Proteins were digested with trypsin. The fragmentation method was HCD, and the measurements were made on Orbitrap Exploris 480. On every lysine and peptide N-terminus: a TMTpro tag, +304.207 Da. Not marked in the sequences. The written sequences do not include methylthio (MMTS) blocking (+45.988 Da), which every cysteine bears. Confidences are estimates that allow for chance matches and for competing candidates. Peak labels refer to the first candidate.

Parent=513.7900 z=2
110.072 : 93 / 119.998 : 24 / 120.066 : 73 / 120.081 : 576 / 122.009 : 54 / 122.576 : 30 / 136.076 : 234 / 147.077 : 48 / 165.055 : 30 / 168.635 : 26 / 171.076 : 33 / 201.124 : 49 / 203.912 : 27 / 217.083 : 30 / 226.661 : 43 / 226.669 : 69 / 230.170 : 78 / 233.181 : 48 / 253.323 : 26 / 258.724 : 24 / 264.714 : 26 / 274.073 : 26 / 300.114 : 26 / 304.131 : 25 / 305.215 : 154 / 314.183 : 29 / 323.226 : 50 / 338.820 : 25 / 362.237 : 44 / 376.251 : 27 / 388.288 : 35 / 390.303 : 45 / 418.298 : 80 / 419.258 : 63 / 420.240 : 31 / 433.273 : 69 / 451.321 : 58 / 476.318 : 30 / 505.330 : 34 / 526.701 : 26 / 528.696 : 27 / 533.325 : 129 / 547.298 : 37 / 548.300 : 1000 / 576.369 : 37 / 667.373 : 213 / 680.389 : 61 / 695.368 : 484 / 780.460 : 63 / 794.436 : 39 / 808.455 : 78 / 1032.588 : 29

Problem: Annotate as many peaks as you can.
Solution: 120.066 y1+, 362.237 b1+, 433.273 b2+, 548.300 b3+, 695.368 b4+, 808.455 b5+, 201.124 y2-H2O+, 667.373 a4+, 780.460 a5+, 120.081 imm. F, 305.215 tag ion

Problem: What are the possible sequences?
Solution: GADFLVT - 95%

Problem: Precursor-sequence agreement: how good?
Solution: m/z calculated: 513.7932. Resulting error: -6.2 ppm.

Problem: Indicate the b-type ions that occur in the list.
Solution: b1, b2, b3, b4 and b5.